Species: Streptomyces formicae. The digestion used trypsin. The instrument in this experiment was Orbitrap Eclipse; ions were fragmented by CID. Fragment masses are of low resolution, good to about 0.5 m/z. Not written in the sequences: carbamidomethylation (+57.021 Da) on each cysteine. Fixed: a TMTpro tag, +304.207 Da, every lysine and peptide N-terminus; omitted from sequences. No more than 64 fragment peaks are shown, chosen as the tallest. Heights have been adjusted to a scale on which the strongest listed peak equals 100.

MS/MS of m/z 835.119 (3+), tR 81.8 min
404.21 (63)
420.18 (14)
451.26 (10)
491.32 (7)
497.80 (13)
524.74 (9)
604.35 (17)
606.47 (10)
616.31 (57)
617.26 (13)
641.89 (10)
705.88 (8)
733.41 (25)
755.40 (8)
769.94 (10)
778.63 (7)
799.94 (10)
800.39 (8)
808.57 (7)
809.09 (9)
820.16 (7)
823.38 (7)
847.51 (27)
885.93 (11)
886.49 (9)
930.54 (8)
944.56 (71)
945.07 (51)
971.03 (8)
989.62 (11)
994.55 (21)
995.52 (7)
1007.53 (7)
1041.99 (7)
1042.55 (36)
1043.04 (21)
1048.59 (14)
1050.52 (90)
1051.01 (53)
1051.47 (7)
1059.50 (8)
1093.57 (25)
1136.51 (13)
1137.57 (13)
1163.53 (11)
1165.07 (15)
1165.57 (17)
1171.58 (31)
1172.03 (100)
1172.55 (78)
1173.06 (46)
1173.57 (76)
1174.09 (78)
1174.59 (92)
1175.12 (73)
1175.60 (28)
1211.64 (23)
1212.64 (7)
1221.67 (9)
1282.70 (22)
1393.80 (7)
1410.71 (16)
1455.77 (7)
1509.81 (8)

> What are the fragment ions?
404.21 → y4
616.31 → y6 +PD
1048.59 → y7 +K
524.74 → y7(2+)
1211.64 → y8 +Y
606.47 → y8(2+)
1282.70 → y9 +A
641.89 → y9(2+)
1410.71 → y10 +Q
705.88 → y10(2+)
1509.81 → y11 +V
755.40 → y11(2+)
885.93 → y13(2+) +NF
1007.53 → y15(2+) +LE
1042.55 → y16(2+) +A
420.18 → b1 +D
491.32 → b2 +A
604.35 → b3 +L
733.41 → b4 +E
847.51 → b5 +N
994.55 → b6 +F
497.80 → b6(2+)
1093.57 → b7 +V
1221.67 → b8 +Q
1455.77 → b10 +AY
944.56 → b11(2+) +K
1050.52 → b13(2+) +PD
1165.57 → b16(2+) +AAS
1393.80 → y10-NH3
820.16 → y12-H2O(2+)
617.26 → y6 iso1
995.52 → b6 iso1
1212.64 → y8 iso1

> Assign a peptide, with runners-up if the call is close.
DALENFVQAYKPDAASR
Match probability: 99%
Close rivals: none

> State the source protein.
ATP synthase subunit alpha (atpA, A0A291QG55), residues 13 to 29.

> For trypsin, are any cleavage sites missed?
There are none.

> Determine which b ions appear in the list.
b1, b2, b3, b4, b5, b6, b7, b8, b10, b11, b13 and b16.